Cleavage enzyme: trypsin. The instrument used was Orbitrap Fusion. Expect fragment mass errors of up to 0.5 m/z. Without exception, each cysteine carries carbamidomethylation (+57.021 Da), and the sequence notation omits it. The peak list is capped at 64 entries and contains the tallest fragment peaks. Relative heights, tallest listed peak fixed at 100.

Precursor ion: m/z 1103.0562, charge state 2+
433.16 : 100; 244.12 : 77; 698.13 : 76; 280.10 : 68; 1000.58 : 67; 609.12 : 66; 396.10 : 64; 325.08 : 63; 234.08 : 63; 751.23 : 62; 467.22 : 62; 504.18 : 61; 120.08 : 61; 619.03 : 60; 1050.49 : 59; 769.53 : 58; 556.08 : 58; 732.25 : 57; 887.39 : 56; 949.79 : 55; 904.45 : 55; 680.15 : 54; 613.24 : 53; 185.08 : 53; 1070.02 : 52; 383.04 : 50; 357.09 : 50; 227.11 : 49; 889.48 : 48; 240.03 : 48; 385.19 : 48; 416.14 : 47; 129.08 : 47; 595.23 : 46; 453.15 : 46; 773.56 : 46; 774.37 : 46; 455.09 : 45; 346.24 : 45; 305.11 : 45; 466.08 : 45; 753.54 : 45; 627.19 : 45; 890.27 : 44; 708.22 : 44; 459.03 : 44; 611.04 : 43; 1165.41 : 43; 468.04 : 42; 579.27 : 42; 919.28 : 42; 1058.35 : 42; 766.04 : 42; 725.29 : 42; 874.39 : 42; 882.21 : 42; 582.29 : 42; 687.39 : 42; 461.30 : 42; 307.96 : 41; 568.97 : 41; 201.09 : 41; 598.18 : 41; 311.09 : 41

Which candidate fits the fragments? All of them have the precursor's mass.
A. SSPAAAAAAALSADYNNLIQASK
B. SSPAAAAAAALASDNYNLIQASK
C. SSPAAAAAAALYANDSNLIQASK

Answer: A (SSPAAAAAAALSADYNNLIQASK).

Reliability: 0.99
Peak assignments: 433.16 (y4) | 244.12 (a3) | 698.13 (b9) | 396.10 (b5-H2O) | 325.08 (b4-H2O) | 234.08 (y2) | 1050.49 (y9) | 556.08 (b7) | 887.39 (y8) | 129.08 (y1-H2O) | 305.11 (y3) | 627.19 (b8) | 1165.41 (y10)